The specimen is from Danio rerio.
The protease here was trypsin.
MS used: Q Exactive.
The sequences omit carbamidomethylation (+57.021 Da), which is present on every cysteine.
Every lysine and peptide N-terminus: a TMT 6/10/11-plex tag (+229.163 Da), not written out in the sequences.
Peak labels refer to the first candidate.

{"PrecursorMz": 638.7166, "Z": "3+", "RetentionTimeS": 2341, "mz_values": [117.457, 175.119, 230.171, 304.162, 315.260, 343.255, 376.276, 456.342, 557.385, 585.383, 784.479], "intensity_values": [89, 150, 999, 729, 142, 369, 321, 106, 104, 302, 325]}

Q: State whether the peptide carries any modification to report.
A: Nope.

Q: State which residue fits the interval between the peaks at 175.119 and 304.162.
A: Gap of 129.043 observed, consistent with residue mass 129.043 for glutamate (E).

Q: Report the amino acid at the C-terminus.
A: Arginine (R).

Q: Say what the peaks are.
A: 230.171 (cleaved tag); 304.162 (y(2)); 343.255 (b(1)); 784.479 (b(5)); 585.383 (b(3)); 175.119 (y(1)); 315.260 (a(1)); 456.342 (b(2)); 557.385 (a(3))

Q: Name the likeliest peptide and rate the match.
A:
1) ILEAQVVGVKDER [very high]